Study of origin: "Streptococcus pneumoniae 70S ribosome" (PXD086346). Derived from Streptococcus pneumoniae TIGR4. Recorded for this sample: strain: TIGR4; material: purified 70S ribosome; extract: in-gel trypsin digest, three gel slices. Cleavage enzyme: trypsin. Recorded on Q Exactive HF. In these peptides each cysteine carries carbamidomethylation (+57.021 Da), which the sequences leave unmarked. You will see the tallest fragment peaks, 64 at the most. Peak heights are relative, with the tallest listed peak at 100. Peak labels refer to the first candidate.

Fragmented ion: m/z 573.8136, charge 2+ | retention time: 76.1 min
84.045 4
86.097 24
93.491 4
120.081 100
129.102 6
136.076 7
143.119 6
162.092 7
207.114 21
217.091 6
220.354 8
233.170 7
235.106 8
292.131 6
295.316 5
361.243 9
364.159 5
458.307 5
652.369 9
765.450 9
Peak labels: y3 +TLK (361.243) | y5 +YQ (652.369) | y6 +L (765.450) | b2 +FS (235.106) | y1-H2O (129.102) | b3-H2O (364.159) | a2 (207.114) | int(YQ) (292.131) | Imm-Q-NH3 (84.045) | Imm-L/I (86.097) | Imm-F (120.081) | Imm-Y (136.076)
Interpretation: FSFLYQTLK, probability 99%
Mods: none
Calculated mass: 1145.6121 Da
Explained intensity: 81%
Protein match: Iron-compound ABC transporter, iron-compound-binding protein (SP_1872, A0A0H2URK5)
Protein's organism: Streptococcus pneumoniae
Precursor neutral mass: 1145.613 Da
Residues whose order the peaks leave open: F1-S2, Y5-Q6, T7-K9